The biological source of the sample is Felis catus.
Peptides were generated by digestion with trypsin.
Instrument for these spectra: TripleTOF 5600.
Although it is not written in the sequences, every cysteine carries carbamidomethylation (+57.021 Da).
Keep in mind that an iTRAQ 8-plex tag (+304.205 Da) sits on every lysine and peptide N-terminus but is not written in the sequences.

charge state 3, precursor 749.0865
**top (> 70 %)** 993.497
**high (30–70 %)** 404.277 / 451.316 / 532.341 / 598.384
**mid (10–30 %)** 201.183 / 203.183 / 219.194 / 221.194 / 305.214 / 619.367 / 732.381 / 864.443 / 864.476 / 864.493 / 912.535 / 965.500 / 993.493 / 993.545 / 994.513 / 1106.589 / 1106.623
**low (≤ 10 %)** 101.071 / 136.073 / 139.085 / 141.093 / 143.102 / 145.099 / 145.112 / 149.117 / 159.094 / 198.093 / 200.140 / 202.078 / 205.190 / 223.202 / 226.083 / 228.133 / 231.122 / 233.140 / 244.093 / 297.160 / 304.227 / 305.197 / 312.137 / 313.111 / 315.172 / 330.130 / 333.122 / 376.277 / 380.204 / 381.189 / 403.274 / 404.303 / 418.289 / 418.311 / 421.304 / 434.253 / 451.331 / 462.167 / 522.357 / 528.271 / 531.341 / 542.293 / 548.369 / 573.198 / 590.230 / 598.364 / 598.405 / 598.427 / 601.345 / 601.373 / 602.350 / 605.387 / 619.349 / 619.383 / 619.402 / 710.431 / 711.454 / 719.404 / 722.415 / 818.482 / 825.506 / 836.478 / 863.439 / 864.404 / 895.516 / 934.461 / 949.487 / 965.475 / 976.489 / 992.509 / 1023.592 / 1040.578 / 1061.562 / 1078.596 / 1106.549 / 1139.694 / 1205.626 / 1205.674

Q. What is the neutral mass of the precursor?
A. The value is 2244.238 Da, the product of (m/z − 1.00728) and 3.

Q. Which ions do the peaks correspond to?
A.
451.316,y(1)
598.384,y(2)
711.454,y(3)
825.506,y(4)
912.535,y(5)
1040.578,y(6)
1139.694,y(7)
404.277,b(1)
532.341,b(2)
619.367,b(3)
864.443,b(5)
993.497,b(6)
1106.589,b(7)
1205.674,b(8)
895.516,y(5)-NH3
1023.592,y(6)-NH3
601.373,b(3)-H2O
602.350,b(3)-NH3
976.489,b(6)-NH3
376.277,a(1)
965.500,a(6)
333.122,SMN internal
101.071,imm. Q
305.214,tag ion

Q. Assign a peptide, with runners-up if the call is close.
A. VQSMNEIVQSNLFK [firm, 99%]